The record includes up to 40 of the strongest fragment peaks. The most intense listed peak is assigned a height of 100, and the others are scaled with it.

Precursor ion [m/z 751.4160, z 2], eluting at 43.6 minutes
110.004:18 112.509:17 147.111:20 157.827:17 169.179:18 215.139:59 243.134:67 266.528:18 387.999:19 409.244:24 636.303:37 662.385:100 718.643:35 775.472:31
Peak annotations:
* 147.111 = y1
* 215.139 = a2
* 243.134 = b2
* 409.244 = y3
* 662.385 = y6
* 775.472 = y7
Call: ELIENQLPGVYVK
Confidence: highly likely, 90%
Theoretical neutral mass: 1500.8188 Da | Precursor mass error: -0.9 ppm | Cleavages seen: 5 of 12 | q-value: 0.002 | Protein: Palmitoyl-protein thioesterase 1 (ppt1, Q54N35) | Location: 48-60

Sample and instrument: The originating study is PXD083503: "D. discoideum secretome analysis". Sampled organism(s): Dictyostelium discoideum. The study asks which proteins starved Dictyostelium discoideum amoebae secrete, to list candidate bacteriolytic effectors acting against Pseudomonas aeruginosa. Secreted proteins from a cell-free supernatant of starved cells were identified by LC-MS/MS in a single run. The peptides come from proteins digested with trypsin. The mass spectrometer was Q Exactive.